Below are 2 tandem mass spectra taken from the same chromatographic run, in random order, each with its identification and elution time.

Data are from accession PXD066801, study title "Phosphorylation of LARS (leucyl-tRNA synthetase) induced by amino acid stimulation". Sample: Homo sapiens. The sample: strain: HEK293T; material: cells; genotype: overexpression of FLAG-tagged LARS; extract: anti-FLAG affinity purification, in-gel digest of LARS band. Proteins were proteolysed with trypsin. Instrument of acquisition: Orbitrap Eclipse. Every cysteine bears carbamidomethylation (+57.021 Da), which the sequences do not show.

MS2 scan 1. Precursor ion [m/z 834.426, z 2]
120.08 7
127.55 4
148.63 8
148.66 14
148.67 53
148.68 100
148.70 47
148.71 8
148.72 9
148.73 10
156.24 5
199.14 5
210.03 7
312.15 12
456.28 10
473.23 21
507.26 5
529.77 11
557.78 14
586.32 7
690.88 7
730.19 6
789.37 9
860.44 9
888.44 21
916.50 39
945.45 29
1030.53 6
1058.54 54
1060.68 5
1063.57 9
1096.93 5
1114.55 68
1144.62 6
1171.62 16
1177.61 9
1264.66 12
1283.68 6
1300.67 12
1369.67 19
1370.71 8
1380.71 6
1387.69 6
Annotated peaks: b7 789.37; b8 +V 888.44; b9 +G 945.45; b9^2 473.23; b10 +L 1058.54; b10^2 529.77; b11 +L 1171.62; b12 +E 1300.67; b13 +S 1387.69; a8 860.44
Putative IDs: {"RGSCVTQVGLLESVY": "99%"}
Recorded at 93.9 min

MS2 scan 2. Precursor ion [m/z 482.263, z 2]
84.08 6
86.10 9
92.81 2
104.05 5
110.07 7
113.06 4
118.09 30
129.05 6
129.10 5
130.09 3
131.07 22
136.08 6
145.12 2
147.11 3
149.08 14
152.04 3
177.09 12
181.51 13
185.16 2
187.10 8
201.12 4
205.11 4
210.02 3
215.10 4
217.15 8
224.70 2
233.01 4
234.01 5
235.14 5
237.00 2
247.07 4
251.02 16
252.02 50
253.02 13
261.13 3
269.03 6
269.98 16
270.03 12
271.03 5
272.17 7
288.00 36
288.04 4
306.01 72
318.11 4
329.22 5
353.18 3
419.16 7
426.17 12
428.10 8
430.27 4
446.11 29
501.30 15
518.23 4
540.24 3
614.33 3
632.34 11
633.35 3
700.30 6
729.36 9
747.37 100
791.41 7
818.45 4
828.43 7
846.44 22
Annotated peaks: y1 +V 118.09; y2 +V 217.15; b3 +KTV 329.22; b4 +T 430.27; b5 +A 501.30; b6 +M 632.34; b7 +D 747.37; b8 +V 846.44; b6-H2O 614.33; b7-H2O 729.36; b8-H2O 828.43; a8 818.45; int. AMD 318.11; int. TAMD 419.16; imm(K-NH3) 84.08; imm(M) 104.05
Putative IDs: {"KTVTAMDVV": "99%"}
Recorded at 51.0 min